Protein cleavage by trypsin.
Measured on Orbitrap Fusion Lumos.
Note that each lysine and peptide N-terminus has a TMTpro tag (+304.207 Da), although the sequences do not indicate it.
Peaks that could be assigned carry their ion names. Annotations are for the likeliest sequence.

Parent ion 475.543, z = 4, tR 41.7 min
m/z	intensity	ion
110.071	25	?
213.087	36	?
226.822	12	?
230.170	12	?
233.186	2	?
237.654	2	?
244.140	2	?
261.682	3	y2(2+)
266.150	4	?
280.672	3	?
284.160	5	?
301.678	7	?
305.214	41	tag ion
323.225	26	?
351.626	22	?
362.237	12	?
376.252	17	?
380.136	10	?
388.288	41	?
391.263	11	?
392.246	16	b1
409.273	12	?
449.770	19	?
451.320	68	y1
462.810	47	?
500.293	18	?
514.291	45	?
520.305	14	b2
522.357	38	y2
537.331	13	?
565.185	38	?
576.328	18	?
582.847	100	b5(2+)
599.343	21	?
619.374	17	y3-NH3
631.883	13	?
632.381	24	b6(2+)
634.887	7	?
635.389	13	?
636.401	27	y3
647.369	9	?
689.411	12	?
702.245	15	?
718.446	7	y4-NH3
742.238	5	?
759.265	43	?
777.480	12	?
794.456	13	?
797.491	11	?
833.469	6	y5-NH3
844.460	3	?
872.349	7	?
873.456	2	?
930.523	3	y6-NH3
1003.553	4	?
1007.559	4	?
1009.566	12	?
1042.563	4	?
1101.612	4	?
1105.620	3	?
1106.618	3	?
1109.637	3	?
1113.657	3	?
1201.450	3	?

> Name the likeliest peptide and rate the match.
1. SQKPDVNAK (near certain, 99%)

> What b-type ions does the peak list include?
b1, b2, b5 and b6.

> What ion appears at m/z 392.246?
Peak m/z 392.246 -> b1: the first residue (S), charge 1+.

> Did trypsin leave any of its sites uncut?
No missed sites.